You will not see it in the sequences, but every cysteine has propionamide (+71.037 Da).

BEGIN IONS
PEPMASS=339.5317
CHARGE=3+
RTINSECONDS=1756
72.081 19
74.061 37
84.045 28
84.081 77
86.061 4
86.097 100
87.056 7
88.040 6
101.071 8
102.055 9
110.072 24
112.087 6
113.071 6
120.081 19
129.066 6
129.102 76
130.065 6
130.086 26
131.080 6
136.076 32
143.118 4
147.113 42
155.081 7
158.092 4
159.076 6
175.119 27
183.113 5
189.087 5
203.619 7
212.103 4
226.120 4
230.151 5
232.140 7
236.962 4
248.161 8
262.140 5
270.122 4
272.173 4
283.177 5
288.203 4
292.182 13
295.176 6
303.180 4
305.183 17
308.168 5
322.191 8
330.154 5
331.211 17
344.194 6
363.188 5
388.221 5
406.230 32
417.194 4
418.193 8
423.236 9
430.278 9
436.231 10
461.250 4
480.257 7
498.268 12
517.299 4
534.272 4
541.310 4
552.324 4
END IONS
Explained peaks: 147.113 (y1), 74.061 (y1 2+), 248.161 (y2), 305.183 (y3), 406.230 (y4), 203.619 (y4 2+), 159.076 (b2), 344.194 (b4), 498.268 (b6), 129.102 (y1-H2O), 130.086 (y1-NH3), 230.151 (y2-H2O), 388.221 (y4-H2O), 423.236 (b5-H2O), 480.257 (b6-H2O), 131.080 (a2), 212.103 (int(GPG)), 283.177 (int(KGP)), 84.081 (K-NH3 immonium), 86.097 (L/I immonium)
Best match: GTKGPGITGTK [firm]
PTMs: none
Monoisotopic mass: 1015.5662 Da
Mass error: +6.9 ppm
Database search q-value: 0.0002
Organism: Homo sapiens
Observed mass: 1015.573 Da

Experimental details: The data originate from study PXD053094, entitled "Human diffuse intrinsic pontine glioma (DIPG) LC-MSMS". The biological source of the sample is Homo sapiens. Experimental condition: material: anti-Flag immunoprecipitate from whole-cell lysate; extract: Flag affinity pull-down, SDS-PAGE gel bands. The protease here was trypsin. Measured on Q Exactive HF (HCD).